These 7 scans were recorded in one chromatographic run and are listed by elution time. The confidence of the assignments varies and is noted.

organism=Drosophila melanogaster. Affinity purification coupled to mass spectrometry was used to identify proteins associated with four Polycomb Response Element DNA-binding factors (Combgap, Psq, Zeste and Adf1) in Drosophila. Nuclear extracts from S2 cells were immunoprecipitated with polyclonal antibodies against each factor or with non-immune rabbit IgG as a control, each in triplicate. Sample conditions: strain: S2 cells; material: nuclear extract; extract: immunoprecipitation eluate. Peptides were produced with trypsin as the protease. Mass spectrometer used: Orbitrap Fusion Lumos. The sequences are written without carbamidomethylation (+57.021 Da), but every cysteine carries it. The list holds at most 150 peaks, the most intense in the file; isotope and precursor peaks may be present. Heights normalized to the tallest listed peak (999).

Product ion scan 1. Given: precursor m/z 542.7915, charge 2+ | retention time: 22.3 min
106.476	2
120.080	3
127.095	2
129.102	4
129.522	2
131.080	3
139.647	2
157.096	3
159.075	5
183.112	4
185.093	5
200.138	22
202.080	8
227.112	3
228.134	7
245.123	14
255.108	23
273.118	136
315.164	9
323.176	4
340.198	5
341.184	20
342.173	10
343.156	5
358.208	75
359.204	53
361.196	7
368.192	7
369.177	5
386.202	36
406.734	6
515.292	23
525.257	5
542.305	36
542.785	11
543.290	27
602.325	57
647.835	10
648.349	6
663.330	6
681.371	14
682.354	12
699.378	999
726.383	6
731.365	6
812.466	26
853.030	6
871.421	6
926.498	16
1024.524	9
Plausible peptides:
  KQEPQDALR | 0.40
Annotation: 341.18 = y(6)-18^2+ | 358.21 = a(3) | 368.19 = b(3)-18 | 369.18 = b(3)-17 | 386.20 = b(3) | 602.33 = y(5) | 681.37 = y(6)-18 | 682.35 = y(6)-17 | 699.38 = y(6)

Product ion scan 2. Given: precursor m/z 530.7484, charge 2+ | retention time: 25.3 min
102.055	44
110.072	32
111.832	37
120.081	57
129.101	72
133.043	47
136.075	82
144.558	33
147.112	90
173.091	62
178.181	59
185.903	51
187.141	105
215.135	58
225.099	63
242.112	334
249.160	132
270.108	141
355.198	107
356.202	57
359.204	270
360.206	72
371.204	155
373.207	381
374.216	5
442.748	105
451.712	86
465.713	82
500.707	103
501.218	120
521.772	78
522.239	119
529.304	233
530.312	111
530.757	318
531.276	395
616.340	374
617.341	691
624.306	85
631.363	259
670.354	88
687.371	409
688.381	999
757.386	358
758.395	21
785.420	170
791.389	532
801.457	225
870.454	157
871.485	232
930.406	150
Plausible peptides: no peptide assigned

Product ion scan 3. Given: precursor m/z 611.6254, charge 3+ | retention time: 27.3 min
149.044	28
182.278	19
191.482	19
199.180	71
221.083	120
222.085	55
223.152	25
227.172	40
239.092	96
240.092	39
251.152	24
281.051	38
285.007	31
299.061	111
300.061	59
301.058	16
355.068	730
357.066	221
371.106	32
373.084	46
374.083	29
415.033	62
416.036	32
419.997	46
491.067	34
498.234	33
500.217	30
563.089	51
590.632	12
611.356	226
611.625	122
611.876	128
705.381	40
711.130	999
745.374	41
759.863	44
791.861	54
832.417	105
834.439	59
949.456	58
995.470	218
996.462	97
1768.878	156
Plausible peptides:
  HIDDQM[Oxidation]KDEAAFLQR | 0.40
Annotation: 223.15 = a(2) | 251.15 = b(2) | 500.22 = b(8)^2+ | 611.63 = precursor^3+ | 759.86 = y(13)-64^2+ | 791.86 = y(13)^2+ | 834.44 = y(7) | 949.46 = y(8)

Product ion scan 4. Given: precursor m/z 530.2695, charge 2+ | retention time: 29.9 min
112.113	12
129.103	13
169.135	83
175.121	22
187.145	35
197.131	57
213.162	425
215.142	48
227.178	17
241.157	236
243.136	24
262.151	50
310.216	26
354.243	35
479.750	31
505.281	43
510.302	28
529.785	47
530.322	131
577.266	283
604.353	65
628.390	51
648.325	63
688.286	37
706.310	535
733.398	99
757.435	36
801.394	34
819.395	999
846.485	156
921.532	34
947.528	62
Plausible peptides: unassigned

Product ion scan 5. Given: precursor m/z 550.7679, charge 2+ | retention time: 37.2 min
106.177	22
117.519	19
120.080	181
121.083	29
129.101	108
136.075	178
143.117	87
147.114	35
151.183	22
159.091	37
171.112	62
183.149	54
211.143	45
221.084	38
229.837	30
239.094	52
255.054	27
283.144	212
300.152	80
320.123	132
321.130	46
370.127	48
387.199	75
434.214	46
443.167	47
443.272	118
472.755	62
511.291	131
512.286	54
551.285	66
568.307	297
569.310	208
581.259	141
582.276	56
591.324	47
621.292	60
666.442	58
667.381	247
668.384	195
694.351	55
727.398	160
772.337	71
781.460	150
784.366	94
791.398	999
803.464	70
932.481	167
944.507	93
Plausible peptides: none found

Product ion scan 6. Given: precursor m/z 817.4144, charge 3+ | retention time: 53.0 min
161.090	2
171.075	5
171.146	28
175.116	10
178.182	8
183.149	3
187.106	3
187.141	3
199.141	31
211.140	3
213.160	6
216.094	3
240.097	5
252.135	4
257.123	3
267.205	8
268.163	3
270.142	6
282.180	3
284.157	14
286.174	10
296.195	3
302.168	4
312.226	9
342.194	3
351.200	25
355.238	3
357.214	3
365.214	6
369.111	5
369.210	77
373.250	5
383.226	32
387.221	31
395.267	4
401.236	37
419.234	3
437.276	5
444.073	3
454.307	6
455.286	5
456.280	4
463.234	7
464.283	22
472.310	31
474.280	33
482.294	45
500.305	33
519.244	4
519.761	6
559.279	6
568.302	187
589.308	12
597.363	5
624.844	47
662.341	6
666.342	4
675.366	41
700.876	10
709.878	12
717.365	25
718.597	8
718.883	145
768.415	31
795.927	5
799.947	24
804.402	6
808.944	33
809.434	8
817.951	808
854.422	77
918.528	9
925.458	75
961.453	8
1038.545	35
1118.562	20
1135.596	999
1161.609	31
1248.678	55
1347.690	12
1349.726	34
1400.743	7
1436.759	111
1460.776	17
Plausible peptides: none found

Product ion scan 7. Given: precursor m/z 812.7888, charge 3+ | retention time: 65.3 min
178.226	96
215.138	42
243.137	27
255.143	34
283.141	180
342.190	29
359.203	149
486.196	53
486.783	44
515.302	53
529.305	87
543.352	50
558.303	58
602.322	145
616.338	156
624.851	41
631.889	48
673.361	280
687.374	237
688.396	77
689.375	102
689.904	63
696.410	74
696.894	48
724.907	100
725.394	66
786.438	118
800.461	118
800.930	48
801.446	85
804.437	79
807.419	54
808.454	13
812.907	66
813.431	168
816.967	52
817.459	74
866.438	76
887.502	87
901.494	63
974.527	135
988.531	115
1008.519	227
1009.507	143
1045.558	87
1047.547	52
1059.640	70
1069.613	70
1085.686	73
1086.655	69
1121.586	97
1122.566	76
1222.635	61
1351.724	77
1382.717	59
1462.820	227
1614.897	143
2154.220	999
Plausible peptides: unassigned